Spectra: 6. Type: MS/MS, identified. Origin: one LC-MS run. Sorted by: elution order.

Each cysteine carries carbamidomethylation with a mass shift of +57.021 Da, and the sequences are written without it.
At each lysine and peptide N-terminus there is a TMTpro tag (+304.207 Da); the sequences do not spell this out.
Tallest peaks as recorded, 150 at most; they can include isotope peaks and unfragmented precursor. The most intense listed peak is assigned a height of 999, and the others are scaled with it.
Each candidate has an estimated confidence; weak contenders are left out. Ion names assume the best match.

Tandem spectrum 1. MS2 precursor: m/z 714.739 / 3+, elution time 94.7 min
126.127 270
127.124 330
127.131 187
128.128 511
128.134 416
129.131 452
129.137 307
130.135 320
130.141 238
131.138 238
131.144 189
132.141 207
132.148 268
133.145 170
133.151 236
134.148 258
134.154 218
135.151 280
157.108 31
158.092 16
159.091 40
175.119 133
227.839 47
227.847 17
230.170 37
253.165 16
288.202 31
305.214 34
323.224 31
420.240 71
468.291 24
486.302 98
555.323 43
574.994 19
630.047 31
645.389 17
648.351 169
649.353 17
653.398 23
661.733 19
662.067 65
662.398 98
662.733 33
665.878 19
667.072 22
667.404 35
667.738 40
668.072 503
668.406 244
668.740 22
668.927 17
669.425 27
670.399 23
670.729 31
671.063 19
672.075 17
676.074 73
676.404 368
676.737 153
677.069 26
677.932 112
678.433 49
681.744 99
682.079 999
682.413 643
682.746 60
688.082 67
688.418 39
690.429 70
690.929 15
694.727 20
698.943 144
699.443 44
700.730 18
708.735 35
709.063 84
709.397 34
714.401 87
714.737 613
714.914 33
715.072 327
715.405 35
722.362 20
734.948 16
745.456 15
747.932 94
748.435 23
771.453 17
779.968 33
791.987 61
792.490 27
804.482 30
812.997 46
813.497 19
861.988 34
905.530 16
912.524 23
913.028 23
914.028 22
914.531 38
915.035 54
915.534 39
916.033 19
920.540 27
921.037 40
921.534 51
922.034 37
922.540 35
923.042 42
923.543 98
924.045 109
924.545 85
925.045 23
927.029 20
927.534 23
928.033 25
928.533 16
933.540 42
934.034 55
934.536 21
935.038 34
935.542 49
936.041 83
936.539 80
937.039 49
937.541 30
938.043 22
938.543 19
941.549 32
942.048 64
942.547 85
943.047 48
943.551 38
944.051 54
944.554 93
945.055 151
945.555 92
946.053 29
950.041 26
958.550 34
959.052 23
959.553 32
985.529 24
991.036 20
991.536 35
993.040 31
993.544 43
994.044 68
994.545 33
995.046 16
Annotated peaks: 175.119 -> y1 +R, 288.202 -> y2 +L, 486.302 -> y4 +PT, 747.932 -> y9++, 861.988 -> y11++ +LD, 574.994 -> y11+++, 420.240 -> b1 +D, 648.351 -> b3 +LD, 667.404 -> b6++ +KPR, 745.456 -> b7++ +R, 157.108 -> y1-H2O, 158.092 -> y1-NH3, 468.291 -> y4-H2O, 555.323 -> y5-H3PO4, 698.943 -> y9-H3PO4++, 812.997 -> y11-H3PO4++, 779.968 -> b8-H3PO4++, 682.079 -> precursor-H3PO4+++, 708.735 -> precursor-H2O+++, 709.063 -> precursor-NH3+++, 714.737 -> precursor+++, 645.389 -> int DKP, 305.214 -> cleaved tag, 126.127 -> reporter ion, 127.124 -> reporter ion, 127.131 -> reporter ion, 128.128 -> reporter ion, 128.134 -> reporter ion, 129.131 -> reporter ion, 129.137 -> reporter ion, 130.135 -> reporter ion, 130.141 -> reporter ion, 131.138 -> reporter ion, 131.144 -> reporter ion, 132.141 -> reporter ion, 132.148 -> reporter ion, 133.145 -> reporter ion, 133.151 -> reporter ion, 134.148 -> reporter ion, 134.154 -> reporter ion, 135.151 -> reporter ion, 649.353 -> b3 isotope, 682.413 -> precursor-H3PO4+++ isotope, 682.746 -> precursor-H3PO4+++ 2nd isotope, 699.443 -> y9-H3PO4++ isotope, 709.397 -> precursor-NH3+++ isotope, 715.072 -> precursor+++ isotope, 715.405 -> precursor+++ 2nd isotope, 748.435 -> y9++ isotope, 813.497 -> y11-H3PO4++ isotope
Best match: DLDKPRRS(ph)PTLR
Probability correct: 0.99
Competing matches: nothing close
Protein's organism: Homo sapiens | Observed mass: 2141.195 Da

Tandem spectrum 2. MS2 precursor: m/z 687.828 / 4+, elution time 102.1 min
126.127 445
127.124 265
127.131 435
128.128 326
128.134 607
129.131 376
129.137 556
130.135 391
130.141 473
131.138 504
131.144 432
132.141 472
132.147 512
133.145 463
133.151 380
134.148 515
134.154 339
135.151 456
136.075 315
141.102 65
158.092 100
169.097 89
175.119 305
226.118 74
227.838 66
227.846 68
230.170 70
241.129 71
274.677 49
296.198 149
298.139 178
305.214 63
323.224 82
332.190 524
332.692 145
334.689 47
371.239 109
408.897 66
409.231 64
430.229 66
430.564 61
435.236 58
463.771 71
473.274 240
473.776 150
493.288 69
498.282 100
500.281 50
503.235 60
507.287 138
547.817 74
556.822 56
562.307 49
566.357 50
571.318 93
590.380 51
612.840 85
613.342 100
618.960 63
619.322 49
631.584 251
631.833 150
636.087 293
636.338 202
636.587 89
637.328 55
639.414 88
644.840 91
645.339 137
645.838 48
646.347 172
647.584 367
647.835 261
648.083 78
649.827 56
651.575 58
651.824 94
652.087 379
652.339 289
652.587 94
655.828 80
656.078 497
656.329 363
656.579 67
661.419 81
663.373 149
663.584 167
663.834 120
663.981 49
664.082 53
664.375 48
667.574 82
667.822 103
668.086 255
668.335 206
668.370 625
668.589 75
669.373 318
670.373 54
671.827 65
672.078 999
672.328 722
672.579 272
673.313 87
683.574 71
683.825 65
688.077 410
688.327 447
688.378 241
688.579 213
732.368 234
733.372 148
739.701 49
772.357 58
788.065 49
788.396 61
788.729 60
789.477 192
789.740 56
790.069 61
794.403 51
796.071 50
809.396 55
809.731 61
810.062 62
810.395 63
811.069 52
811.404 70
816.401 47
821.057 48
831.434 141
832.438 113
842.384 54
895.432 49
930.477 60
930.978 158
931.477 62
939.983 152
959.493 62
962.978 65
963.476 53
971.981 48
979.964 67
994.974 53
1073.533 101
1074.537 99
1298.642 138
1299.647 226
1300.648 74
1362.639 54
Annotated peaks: 175.119 -> y1 +R, 435.236 -> y3 +LM(ox), 732.368 -> y6 +PAE, 895.432 -> y7 +Y, 1362.639 -> y11, 274.677 -> b2++ +SR, 663.373 -> b3 +D, 332.190 -> b3++, 158.092 -> y1-NH3, 371.239 -> y3-CH4SO, 500.281 -> y4-CH4SO, 571.318 -> y5-CH4SO, 668.370 -> y6-CH4SO, 831.434 -> y7-CH4SO, 959.493 -> y8-CH4SO, 1073.533 -> y9-CH4SO, 1298.642 -> y11-CH4SO, 673.313 -> y11-NH3++, 646.347 -> b3-NH3, 644.840 -> b9-H3PO4++, 671.827 -> precursor-CH4SO++++, 683.574 -> precursor-NH3++++, 136.075 -> imm. Y, 305.214 -> cleaved tag, 126.127 -> reporter ion, 127.124 -> reporter ion, 127.131 -> reporter ion, 128.128 -> reporter ion, 128.134 -> reporter ion, 129.131 -> reporter ion, 129.137 -> reporter ion, 130.135 -> reporter ion, 130.141 -> reporter ion, 131.138 -> reporter ion, 131.144 -> reporter ion, 132.141 -> reporter ion, 132.147 -> reporter ion, 133.145 -> reporter ion, 133.151 -> reporter ion, 134.148 -> reporter ion, 134.154 -> reporter ion, 135.151 -> reporter ion, 332.692 -> b3++ isotope, 645.339 -> b9-H3PO4++ isotope, 645.838 -> b9-H3PO4++ 2nd isotope, 669.373 -> y6-CH4SO isotope, 670.373 -> y6-CH4SO 2nd isotope, 683.825 -> precursor-NH3++++ isotope, 733.372 -> y6 isotope, 832.438 -> y7-CH4SO isotope, 1074.537 -> y9-CH4SO isotope
Best match: SRDPGM(ox)VRS(ph)PQNQYPAELM(ox)R
Probability correct: 0.90
Competing matches: nothing close
Protein's organism: Homo sapiens | Observed mass: 2747.283 Da

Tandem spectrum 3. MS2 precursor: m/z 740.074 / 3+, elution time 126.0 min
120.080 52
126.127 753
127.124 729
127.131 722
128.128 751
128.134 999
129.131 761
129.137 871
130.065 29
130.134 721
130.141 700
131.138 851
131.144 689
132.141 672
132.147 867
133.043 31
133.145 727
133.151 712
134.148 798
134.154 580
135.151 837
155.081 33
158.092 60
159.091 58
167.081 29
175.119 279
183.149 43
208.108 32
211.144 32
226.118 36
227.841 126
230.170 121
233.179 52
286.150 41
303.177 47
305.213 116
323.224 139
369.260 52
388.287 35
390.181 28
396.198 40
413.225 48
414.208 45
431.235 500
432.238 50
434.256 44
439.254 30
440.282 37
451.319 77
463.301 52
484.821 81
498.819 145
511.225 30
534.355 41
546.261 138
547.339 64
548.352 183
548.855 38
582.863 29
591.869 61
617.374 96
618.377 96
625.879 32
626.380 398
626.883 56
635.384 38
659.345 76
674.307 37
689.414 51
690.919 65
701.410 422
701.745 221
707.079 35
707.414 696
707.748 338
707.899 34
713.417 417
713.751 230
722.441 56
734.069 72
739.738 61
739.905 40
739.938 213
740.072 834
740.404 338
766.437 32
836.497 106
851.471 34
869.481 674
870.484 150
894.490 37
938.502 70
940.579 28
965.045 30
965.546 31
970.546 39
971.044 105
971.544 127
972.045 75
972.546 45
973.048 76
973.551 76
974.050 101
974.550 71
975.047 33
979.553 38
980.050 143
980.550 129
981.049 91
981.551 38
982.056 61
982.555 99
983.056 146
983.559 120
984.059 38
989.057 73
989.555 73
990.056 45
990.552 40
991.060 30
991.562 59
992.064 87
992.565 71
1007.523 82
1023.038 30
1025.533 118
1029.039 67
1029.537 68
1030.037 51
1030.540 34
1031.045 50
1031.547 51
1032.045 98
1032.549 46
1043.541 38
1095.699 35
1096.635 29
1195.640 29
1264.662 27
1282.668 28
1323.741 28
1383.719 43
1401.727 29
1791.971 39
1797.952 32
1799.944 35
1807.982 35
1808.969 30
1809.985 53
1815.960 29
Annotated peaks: 175.119 -> y1 +R, 303.177 -> y2 +Q, 431.235 -> y3 +Q, 546.261 -> y4 +D, 659.345 -> y5 +L, 869.481 -> y7 +PL, 369.260 -> b1++ +K, 463.301 -> b3++ +TS, 498.819 -> b4++ +A, 1095.699 -> b5 +V, 548.352 -> b5++, 591.869 -> b6++ +S, 894.490 -> b11++, 158.092 -> y1-NH3, 286.150 -> y2-NH3, 413.225 -> y3-H2O, 414.208 -> y3-NH3, 851.471 -> y7-H2O, 938.502 -> y8-H3PO4, 1025.533 -> y9-H3PO4, 1195.640 -> y11-H3PO4, 1282.668 -> y12-H3PO4, 1383.719 -> y13-H3PO4, 582.863 -> b6-H2O++, 626.380 -> b7-H3PO4++, 707.414 -> precursor-H3PO4+++, 734.069 -> precursor-H2O+++, 740.072 -> precursor+++, 183.149 -> int PL-CO, 211.144 -> int PL, 439.254 -> int PLLD, 305.213 -> cleaved tag, 126.127 -> reporter ion, 127.124 -> reporter ion, 127.131 -> reporter ion, 128.128 -> reporter ion, 128.134 -> reporter ion, 129.131 -> reporter ion, 129.137 -> reporter ion, 130.134 -> reporter ion, 130.141 -> reporter ion, 131.138 -> reporter ion, 131.144 -> reporter ion, 132.141 -> reporter ion, 132.147 -> reporter ion, 133.145 -> reporter ion, 133.151 -> reporter ion, 134.148 -> reporter ion, 134.154 -> reporter ion, 135.151 -> reporter ion, 432.238 -> y3 isotope, 548.855 -> b5++ isotope, 626.883 -> b7-H3PO4++ isotope, 707.748 -> precursor-H3PO4+++ isotope, 740.404 -> precursor+++ isotope, 870.484 -> y7 isotope
Best match: KTSAVSS(ph)PLLDQQR
Probability correct: 0.95
Competing matches: nothing close
Protein's organism: Homo sapiens | Observed mass: 2217.200 Da

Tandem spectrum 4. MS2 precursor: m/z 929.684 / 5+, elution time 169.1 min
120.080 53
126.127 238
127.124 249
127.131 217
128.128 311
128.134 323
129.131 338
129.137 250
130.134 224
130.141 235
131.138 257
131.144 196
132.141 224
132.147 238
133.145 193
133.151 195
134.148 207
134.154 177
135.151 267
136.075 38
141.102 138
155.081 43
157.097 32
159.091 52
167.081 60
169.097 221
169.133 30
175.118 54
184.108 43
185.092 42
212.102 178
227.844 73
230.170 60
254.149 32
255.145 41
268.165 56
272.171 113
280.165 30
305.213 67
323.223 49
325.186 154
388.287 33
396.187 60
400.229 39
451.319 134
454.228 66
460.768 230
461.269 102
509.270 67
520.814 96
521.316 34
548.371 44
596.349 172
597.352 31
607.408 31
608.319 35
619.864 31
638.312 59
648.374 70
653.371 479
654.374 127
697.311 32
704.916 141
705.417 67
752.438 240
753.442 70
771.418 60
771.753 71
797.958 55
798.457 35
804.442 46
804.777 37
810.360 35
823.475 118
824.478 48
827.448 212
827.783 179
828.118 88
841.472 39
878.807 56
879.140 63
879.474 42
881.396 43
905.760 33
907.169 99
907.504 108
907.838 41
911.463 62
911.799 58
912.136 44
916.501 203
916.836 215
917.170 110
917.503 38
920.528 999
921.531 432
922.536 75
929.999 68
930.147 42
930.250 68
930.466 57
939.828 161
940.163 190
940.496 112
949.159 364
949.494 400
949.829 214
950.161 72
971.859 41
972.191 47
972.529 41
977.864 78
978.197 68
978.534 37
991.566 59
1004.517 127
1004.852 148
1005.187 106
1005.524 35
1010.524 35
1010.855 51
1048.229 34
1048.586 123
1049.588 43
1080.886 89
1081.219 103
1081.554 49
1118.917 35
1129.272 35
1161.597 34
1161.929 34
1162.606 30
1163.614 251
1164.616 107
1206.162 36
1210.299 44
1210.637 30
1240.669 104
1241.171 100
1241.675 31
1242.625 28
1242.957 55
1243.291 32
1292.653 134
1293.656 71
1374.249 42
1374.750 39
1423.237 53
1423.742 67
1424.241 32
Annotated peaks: 175.118 -> y1 +R, 272.171 -> y2 +P, 400.229 -> y3 +Q, 596.349 -> y5 +PV, 653.371 -> y6 +G, 752.438 -> y7 +V, 823.475 -> y8 +A, 920.528 -> y9 +P, 460.768 -> y9++, 991.566 -> y10 +A, 1048.586 -> y11 +G, 608.319 -> b3 +SSE, 520.814 -> b4++ +K, 619.864 -> b6++ +PT, 648.374 -> b7++ +G, 704.916 -> b8++ +L, 797.958 -> b9++ +W, 841.472 -> b10++ +S, 771.418 -> b16+++, 1206.162 -> b17++ +V, 804.442 -> b17+++, 911.463 -> b20+++ +S(ph)PG, 1423.237 -> b21++ +L, 949.159 -> b21+++, 1010.524 -> b23+++ +PS, 1080.886 -> b25+++ +PN, 1161.597 -> b27+++ +LE, 255.145 -> y2-NH3, 1240.669 -> b18-H3PO4++, 1374.249 -> b21-H3PO4++, 141.102 -> int AP-CO, 155.081 -> int PG, 157.097 -> int VG, 167.081 -> int PS-H2O, 169.097 -> int AP, 184.108 -> int PN-CO, 185.092 -> int PS, 212.102 -> int PN, 254.149 -> int VGP, 268.165 -> int PGL, 325.186 -> int PNL, 396.187 -> int PSPN, 454.228 -> int PNLE, 509.270 -> int PSPNL, 638.312 -> int PSPNLE, 159.091 -> imm. W, 305.213 -> cleaved tag, 126.127 -> reporter ion, 127.124 -> reporter ion, 127.131 -> reporter ion, 128.128 -> reporter ion, 128.134 -> reporter ion, 129.131 -> reporter ion, 129.137 -> reporter ion, 130.134 -> reporter ion, 130.141 -> reporter ion, 131.138 -> reporter ion, 131.144 -> reporter ion, 132.141 -> reporter ion, 132.147 -> reporter ion, 133.145 -> reporter ion, 133.151 -> reporter ion, 134.148 -> reporter ion, 134.154 -> reporter ion, 135.151 -> reporter ion, 461.269 -> y9++ isotope, 521.316 -> b4++ isotope, 597.352 -> y5 isotope, 654.374 -> y6 isotope, 705.417 -> b8++ isotope, 753.442 -> y7 isotope, 771.753 -> b16+++ isotope, 798.457 -> b9++ isotope, 804.777 -> b17+++ isotope, 824.478 -> y8 isotope, 911.799 -> b20+++ isotope, 912.136 -> b20+++ 2nd isotope, 921.531 -> y9 isotope, 922.536 -> y9 2nd isotope, 949.494 -> b21+++ isotope, 949.829 -> b21+++ 2nd isotope, 950.161 -> b21+++ 3rd isotope, 1010.855 -> b23+++ isotope, 1049.588 -> y11 isotope, 1081.219 -> b25+++ isotope, 1081.554 -> b25+++ 2nd isotope, 1161.929 -> b27+++ isotope, 1241.171 -> b18-H3PO4++ isotope, 1241.675 -> b18-H3PO4++ 2nd isotope, 1374.750 -> b21-H3PO4++ isotope, 1423.742 -> b21++ isotope, 1424.241 -> b21++ 2nd isotope
Best match: SSEKPTGLWSTASSQRVS(ph)PGLPSPNLENGAPAVGPVQPR
Probability correct: 0.85
Competing matches: SSEKPTGLWSTASS(ph)QRVSPGLPSPNLENGAPAVGPVQPR, probability 0.05; SSEKPTGLWSTAS(ph)SQRVSPGLPSPNLENGAPAVGPVQPR, probability 0.05
Protein's organism: Homo sapiens | Observed mass: 4643.384 Da

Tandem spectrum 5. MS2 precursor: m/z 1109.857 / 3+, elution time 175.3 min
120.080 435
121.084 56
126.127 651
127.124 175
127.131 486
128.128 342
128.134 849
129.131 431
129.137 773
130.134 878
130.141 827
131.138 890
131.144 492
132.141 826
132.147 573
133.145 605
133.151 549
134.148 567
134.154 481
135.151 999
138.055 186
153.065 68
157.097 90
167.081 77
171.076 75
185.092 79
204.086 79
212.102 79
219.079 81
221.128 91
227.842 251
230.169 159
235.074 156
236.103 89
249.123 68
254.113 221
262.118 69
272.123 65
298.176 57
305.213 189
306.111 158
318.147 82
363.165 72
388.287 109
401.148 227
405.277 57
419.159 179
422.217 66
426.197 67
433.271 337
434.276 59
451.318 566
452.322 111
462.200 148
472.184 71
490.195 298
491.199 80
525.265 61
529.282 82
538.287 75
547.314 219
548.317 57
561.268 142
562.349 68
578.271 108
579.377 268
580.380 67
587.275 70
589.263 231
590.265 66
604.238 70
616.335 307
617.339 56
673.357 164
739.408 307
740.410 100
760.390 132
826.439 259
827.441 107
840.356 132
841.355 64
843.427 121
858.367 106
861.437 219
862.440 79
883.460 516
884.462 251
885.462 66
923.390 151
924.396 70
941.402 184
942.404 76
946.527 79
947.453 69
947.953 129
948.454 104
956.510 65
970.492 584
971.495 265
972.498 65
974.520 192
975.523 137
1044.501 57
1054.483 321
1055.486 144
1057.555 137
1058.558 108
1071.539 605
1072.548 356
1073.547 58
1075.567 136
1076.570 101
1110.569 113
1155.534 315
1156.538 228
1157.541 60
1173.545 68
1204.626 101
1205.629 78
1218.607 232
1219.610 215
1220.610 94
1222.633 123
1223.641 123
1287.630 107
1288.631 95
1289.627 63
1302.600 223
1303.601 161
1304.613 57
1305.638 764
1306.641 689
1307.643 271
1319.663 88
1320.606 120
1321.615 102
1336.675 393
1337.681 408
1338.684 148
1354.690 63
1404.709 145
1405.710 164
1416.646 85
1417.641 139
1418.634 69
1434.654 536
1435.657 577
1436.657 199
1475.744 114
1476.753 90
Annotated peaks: 451.318 -> y1 +K, 579.377 -> y2 +Q, 739.408 -> y3 +C, 826.439 -> y4 +S, 883.460 -> y5 +G, 970.492 -> y6 +S, 1071.539 -> y7 +T, 1218.607 -> y8 +F, 1305.638 -> y9 +S, 1404.709 -> y10 +V, 1475.744 -> y11 +A, 947.453 -> y15++, 433.271 -> b1 +Q, 547.314 -> b2 +N, 858.367 -> b5 +S(ph)GS, 1173.545 -> b8 +TLT, 1320.606 -> b9 +F, 1434.654 -> b10 +N, 562.349 -> y2-NH3, 1287.630 -> y9-H2O, 616.335 -> b3-H3PO4, 673.357 -> b4-H3PO4, 760.390 -> b5-H3PO4, 840.356 -> b5-H2O, 861.437 -> b6-H3PO4, 941.402 -> b6-H2O, 974.520 -> b7-H3PO4, 1054.483 -> b7-H2O, 1075.567 -> b8-H3PO4, 1155.534 -> b8-H2O, 1222.633 -> b9-H3PO4, 1302.600 -> b9-H2O, 1336.675 -> b10-H3PO4, 1416.646 -> b10-H2O, 405.277 -> a1, 157.097 -> int PS-CO, 167.081 -> int PS-H2O, 185.092 -> int PS, 212.102 -> int NP, 219.079 -> int M(ox)A, 221.128 -> int TF-CO, 235.074 -> int SM(ox), 249.123 -> int TF, 254.113 -> int PSS-H2O, 262.118 -> int FN, 272.123 -> int PSS, 306.111 -> int SM(ox)A, 318.147 -> int M(ox)AV, 363.165 -> int TFN, 419.159 -> int PSSM(ox), 490.195 -> int PSSM(ox)A, 589.263 -> int PSSM(ox)AV, 120.080 -> imm. F, 305.213 -> cleaved tag, 126.127 -> reporter ion, 127.124 -> reporter ion, 127.131 -> reporter ion, 128.128 -> reporter ion, 128.134 -> reporter ion, 129.131 -> reporter ion, 129.137 -> reporter ion, 130.134 -> reporter ion, 130.141 -> reporter ion, 131.138 -> reporter ion, 131.144 -> reporter ion, 132.141 -> reporter ion, 132.147 -> reporter ion, 133.145 -> reporter ion, 133.151 -> reporter ion, 134.148 -> reporter ion, 134.154 -> reporter ion, 135.151 -> reporter ion, 121.084 -> imm. F isotope, 434.276 -> b1 isotope, 452.322 -> y1 isotope, 491.199 -> int PSSM(ox)A isotope, 548.317 -> b2 isotope, 580.380 -> y2 isotope, 590.265 -> int PSSM(ox)AV isotope, 617.339 -> b3-H3PO4 isotope, 740.410 -> y3 isotope, 827.441 -> y4 isotope, 841.355 -> b5-H2O isotope, 862.440 -> b6-H3PO4 isotope, 884.462 -> y5 isotope, 885.462 -> y5 2nd isotope, 942.404 -> b6-H2O isotope, 947.953 -> y15++ isotope, 948.454 -> y15++ 2nd isotope, 971.495 -> y6 isotope, 972.498 -> y6 2nd isotope, 975.523 -> b7-H3PO4 isotope, 1055.486 -> b7-H2O isotope, 1072.548 -> y7 isotope, 1073.547 -> y7 2nd isotope, 1076.570 -> b8-H3PO4 isotope, 1156.538 -> b8-H2O isotope, 1157.541 -> b8-H2O 2nd isotope, 1219.610 -> y8 isotope, 1220.610 -> y8 2nd isotope, 1223.641 -> b9-H3PO4 isotope, 1288.631 -> y9-H2O isotope, 1289.627 -> y9-H2O 2nd isotope, 1303.601 -> b9-H2O isotope, 1304.613 -> b9-H2O 2nd isotope, 1306.641 -> y9 isotope, 1307.643 -> y9 2nd isotope, 1321.615 -> b9 isotope, 1337.681 -> b10-H3PO4 isotope, 1338.684 -> b10-H3PO4 2nd isotope, 1405.710 -> y10 isotope, 1417.641 -> b10-H2O isotope, 1418.634 -> b10-H2O 2nd isotope, 1435.657 -> b10 isotope, 1436.657 -> b10 2nd isotope, 1476.753 -> y11 isotope
Best match: QNS(ph)GSTLTFNPSSM(ox)AVSFTSGSCQK
Probability correct: 0.99
Competing matches: nothing close
Protein's organism: Homo sapiens | Observed mass: 3326.549 Da

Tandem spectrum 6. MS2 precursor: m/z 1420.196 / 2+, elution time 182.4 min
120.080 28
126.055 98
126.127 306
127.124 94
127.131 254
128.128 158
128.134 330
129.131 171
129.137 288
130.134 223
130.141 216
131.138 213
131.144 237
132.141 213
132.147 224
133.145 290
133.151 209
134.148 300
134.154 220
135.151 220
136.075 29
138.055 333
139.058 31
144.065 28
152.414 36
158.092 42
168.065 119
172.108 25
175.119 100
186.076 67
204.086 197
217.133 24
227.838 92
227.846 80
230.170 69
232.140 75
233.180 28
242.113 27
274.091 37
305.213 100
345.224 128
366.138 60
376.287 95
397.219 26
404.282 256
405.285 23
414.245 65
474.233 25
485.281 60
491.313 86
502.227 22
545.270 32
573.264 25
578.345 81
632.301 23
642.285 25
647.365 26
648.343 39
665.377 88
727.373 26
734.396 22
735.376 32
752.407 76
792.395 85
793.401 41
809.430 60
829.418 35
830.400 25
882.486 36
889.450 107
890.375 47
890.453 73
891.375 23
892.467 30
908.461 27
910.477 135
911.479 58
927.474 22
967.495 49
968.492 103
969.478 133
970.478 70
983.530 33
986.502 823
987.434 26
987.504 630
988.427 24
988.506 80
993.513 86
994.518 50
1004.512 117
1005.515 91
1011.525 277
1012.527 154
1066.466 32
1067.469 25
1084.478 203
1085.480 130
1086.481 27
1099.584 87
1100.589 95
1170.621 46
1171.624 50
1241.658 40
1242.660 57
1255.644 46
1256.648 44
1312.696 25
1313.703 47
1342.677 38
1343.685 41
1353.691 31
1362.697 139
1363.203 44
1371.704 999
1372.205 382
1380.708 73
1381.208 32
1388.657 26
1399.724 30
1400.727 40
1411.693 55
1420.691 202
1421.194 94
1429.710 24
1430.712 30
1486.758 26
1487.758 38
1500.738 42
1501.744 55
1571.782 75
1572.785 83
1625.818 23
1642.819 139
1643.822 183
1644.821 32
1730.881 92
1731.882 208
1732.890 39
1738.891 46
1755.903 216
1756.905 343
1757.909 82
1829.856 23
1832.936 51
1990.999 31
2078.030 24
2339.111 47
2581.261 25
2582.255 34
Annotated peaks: 175.119 -> y1 +R, 232.140 -> y2 +G, 345.224 -> y3 +L, 890.375 -> y8, 987.434 -> y9 +P, 1084.478 -> y10 +P, 404.282 -> b1 +V, 491.313 -> b2 +S, 578.345 -> b3 +S, 665.377 -> b4 +S, 752.407 -> b5 +S, 809.430 -> b6 +G, 910.477 -> b7 +T, 1011.525 -> b8 +T, 1255.644 -> b10 +PF, 1342.677 -> b11 +S, 1429.710 -> b12 +S, 1500.738 -> b13 +A, 1571.782 -> b14 +A, 1642.819 -> b15 +A, 1755.903 -> b16 +L, 158.092 -> y1-NH3, 414.245 -> y4-H3PO4, 485.281 -> y5-H3PO4, 648.343 -> y6-H3PO4, 735.376 -> y7-H3PO4, 792.395 -> y8-H3PO4, 889.450 -> y9-H3PO4, 986.502 -> y10-H3PO4, 1066.466 -> y10-H2O, 1099.584 -> y11-H3PO4, 1170.621 -> y12-H3PO4, 1241.658 -> y13-H3PO4, 1312.696 -> y14-H3PO4, 1399.724 -> y15-H3PO4, 1486.758 -> y16-H3PO4, 1730.881 -> y18-H3PO4, 647.365 -> b4-H2O, 734.396 -> b5-H2O, 892.467 -> b7-H2O, 993.513 -> b8-H2O, 376.287 -> a1, 882.486 -> a7, 983.530 -> a8, 242.113 -> int PGS, 502.227 -> int PPGSY, 573.264 -> int PPGSYA, 120.080 -> imm. F, 136.075 -> imm. Y, 305.213 -> cleaved tag, 126.127 -> reporter ion, 127.124 -> reporter ion, 127.131 -> reporter ion, 128.128 -> reporter ion, 128.134 -> reporter ion, 129.131 -> reporter ion, 129.137 -> reporter ion, 130.134 -> reporter ion, 130.141 -> reporter ion, 131.138 -> reporter ion, 131.144 -> reporter ion, 132.141 -> reporter ion, 132.147 -> reporter ion, 133.145 -> reporter ion, 133.151 -> reporter ion, 134.148 -> reporter ion, 134.154 -> reporter ion, 135.151 -> reporter ion, 405.285 -> b1 isotope, 793.401 -> y8-H3PO4 isotope, 890.453 -> y9-H3PO4 isotope, 891.375 -> y8 isotope, 911.479 -> b7 isotope, 987.504 -> y10-H3PO4 isotope, 988.506 -> y10-H3PO4 2nd isotope, 994.518 -> b8-H2O isotope, 1012.527 -> b8 isotope, 1067.469 -> y10-H2O isotope, 1085.480 -> y10 isotope, 1086.481 -> y10 2nd isotope, 1100.589 -> y11-H3PO4 isotope, 1171.624 -> y12-H3PO4 isotope, 1242.660 -> y13-H3PO4 isotope, 1256.648 -> b10 isotope, 1343.685 -> b11 isotope, 1400.727 -> y15-H3PO4 isotope, 1430.712 -> b12 isotope, 1487.758 -> y16-H3PO4 isotope, 1501.744 -> b13 isotope, 1572.785 -> b14 isotope, 1643.822 -> b15 isotope, 1644.821 -> b15 2nd isotope, 1756.905 -> b16 isotope, 1757.909 -> b16 2nd isotope
Best match: VSSSSGTTPFSSAAALPPGSYAS(ph)LGR
Probability correct: 0.99
Competing matches: nothing close
Protein's organism: Homo sapiens | Observed mass: 2838.377 Da

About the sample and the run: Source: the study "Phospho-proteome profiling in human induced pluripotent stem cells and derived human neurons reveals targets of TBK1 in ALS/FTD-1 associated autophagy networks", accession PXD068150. Sample: Homo sapiens. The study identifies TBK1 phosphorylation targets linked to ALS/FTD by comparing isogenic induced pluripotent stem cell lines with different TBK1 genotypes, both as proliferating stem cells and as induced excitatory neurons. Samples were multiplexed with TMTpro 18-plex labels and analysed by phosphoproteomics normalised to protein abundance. The sample: method: TMTpro 18-plex, Orbitrap HCD MS2. Enzyme: trypsin. Frag. method: HCD.